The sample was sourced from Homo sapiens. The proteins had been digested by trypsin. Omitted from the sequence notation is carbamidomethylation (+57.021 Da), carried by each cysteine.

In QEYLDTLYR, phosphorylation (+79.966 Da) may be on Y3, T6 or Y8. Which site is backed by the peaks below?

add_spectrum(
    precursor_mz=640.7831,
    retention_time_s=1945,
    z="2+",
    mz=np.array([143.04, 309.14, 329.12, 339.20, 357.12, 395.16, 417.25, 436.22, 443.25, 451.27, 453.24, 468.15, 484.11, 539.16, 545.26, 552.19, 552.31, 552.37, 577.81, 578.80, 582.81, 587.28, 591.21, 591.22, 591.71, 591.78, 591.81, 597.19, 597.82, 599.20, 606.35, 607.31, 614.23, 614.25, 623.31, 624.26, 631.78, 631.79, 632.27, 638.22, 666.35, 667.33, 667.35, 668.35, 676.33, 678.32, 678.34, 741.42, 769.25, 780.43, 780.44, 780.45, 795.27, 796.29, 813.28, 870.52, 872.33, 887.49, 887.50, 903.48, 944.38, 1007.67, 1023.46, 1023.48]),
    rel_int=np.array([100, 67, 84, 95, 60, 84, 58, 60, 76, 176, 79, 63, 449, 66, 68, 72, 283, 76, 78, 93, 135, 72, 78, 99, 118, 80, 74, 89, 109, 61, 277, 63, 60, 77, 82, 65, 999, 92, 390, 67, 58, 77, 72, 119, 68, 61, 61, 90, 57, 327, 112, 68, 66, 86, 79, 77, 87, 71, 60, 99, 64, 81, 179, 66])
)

With the modification on Y3 there is a fit to y4 at 552.31, y5 at 667.35 and y6 at 780.43; with it on T6 there is not. Checked against y3 at 451.27, y4 at 552.31 and y6 at 780.43: Y3 fits, no fit for Y8. QEY[Phospho]LDTLYR, modified at Y3.

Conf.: 99%
Assigned peaks:
451.27: y3
484.11: b3-NH3
552.31: y4
591.78: prec-H3PO4++
597.19: b4-NH3
614.23: b4
631.78: prec-H2O++
632.27: prec-NH3++
667.35: y5
780.43: y6
813.28: b6-NH3
1023.46: y7